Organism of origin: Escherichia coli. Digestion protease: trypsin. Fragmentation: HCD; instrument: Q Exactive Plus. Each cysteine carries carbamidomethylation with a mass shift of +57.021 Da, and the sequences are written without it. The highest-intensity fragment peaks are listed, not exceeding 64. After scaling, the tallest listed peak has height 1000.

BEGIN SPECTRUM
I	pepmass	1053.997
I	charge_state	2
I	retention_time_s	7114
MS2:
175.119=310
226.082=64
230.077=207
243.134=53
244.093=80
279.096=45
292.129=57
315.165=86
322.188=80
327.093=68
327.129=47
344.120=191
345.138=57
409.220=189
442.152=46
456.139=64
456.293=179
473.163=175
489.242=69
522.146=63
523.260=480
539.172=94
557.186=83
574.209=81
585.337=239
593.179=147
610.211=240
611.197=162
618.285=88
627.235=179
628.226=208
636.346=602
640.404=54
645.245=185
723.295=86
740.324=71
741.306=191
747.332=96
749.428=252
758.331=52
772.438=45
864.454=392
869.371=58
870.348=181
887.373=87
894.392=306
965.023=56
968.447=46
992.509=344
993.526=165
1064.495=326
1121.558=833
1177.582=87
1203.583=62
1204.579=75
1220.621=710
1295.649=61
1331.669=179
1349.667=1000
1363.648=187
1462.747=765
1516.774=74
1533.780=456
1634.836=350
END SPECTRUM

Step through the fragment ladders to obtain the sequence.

In neutral form, the 2+ precursor at m/z 1053.997 has a mass of 2105.979 Da.

The y series is read from the C-terminus and starts from water plus a proton (19.018):
y1 175.119: +156.101 = R
y2 322.188: +147.069 = F
y3 409.220: +87.032 = S
y4 523.260: +114.040 = N
y5 636.346: +113.086 = L/I
y6 749.428: +113.082 = L/I
y7 864.454: +115.026 = D
y8 992.509: +128.055 = Q
y9 1121.558: +129.049 = E
y10 1220.621: +99.063 = V
y11 1349.667: +129.046 = E
y12 1462.747: +113.080 = L/I
y13 1533.780: +71.033 = A
y14 1634.836: +101.056 = T
Intact peptide (MH+) less the final y ion: 472.15 = a stretch that the mass alone does not identify

From a start of one proton (1.007), the b ions read from the N-terminal end:
b2 230.077: +229.070 = tentatively D + N, order unknown
b3 344.120: +114.043 = N
b4 473.163: +129.043 = E
b5 574.209: +101.046 = T
b6 645.245: +71.036 = A
b7 758.331: +113.086 = L/I
b8 887.373: +129.042 = E

Combined: [gap 229.070]NETALEVEQDLLNSFR. These steps give only the mass of each gap. Each L may be isoleucine.

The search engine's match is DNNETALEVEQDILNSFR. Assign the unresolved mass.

229.070 Da is DN, whose residues add up to 229.070.
The whole peptide comes to 2105.987 Da, against 2105.979 measured.

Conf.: 0.99
Fragment assignments: 1349.667 y11, 1121.558 y9, 1462.747 y12, 1220.621 y10, 636.346 y5, 523.260 y4, 1533.780 y13, 864.454 y7, 1634.836 y14, 992.509 y8, 175.119 y1, 749.428 y6, 628.226 b6-NH3, 230.077 b2, 344.120 b3, 741.306 b7-NH3, 409.220 y3, 645.245 b6, 870.348 b8-NH3, 1331.669 y11-H2O, 627.235 b6-H2O, 473.163 b4, 887.373 b8, 315.165 int. LNS, 557.186 b5-NH3, 574.209 b5, 244.093 int. NE, 322.188 y2, 1516.774 y13-NH3, 740.324 b7-H2O, 327.093 b3-NH3, 456.139 b4-NH3, 226.082 int. NE-H2O, 869.371 b8-H2O, 345.138 int. NET, 243.134 int. LE, 758.331 b7, 327.129 int. NET-H2O